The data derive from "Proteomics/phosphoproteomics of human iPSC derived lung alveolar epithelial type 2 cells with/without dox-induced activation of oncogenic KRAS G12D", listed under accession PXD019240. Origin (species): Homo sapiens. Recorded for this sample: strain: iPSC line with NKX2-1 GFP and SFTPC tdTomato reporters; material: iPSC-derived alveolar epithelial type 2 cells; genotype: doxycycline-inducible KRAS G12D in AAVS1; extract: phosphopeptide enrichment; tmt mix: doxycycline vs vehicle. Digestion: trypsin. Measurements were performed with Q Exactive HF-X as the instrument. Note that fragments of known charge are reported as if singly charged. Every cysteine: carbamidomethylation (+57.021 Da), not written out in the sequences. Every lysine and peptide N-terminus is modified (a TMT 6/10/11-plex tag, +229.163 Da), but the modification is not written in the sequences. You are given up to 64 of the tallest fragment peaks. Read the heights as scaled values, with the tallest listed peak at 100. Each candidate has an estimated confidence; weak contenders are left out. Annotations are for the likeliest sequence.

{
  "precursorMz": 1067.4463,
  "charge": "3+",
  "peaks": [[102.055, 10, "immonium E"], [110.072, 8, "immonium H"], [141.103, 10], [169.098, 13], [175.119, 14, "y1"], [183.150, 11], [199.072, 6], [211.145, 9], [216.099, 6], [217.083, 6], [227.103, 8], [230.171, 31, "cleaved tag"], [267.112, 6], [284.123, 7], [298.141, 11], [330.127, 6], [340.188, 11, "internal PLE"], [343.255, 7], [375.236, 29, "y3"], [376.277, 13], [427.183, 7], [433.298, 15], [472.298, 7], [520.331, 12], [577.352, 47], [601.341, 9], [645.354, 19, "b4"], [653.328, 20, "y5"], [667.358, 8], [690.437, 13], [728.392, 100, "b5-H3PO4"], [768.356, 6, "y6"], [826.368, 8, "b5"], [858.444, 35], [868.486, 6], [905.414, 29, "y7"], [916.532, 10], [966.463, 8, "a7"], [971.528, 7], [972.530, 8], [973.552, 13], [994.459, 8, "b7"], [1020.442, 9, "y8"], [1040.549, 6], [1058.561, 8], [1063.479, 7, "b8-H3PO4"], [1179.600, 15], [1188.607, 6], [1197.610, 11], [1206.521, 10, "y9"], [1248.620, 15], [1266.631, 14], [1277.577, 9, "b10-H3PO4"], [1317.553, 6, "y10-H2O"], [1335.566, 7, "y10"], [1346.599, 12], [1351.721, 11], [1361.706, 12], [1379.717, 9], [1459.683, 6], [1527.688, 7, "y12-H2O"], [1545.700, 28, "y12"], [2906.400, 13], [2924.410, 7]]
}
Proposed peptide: SGRDT[+79.9663]PAS[+79.9663]VDS[+79.9663]IPLEWDHDYDLSR (confident, 98%)
Precursor error: +0.9 ppm | Share of listed intensity explained: 46% | Cleavages seen: 12 of 23 | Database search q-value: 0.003 | Organism: Homo sapiens